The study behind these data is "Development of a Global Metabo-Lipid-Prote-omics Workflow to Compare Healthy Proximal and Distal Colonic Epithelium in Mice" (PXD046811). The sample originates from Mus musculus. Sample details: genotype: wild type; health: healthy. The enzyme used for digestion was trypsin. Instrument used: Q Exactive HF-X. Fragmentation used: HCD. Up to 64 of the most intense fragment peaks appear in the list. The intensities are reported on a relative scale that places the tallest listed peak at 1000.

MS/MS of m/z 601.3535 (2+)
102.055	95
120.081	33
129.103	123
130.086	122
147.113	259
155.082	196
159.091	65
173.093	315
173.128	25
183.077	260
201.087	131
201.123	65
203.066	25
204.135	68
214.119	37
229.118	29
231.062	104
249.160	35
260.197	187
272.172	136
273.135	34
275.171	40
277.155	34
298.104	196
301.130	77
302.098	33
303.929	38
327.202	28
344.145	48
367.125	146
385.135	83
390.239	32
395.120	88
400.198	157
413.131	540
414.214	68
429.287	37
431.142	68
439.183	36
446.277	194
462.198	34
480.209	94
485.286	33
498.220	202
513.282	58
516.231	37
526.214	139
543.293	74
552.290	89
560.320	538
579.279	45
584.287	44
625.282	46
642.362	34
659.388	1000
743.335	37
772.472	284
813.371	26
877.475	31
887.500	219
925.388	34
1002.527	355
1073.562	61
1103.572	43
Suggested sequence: none found
Measured neutral mass: 1200.692 Da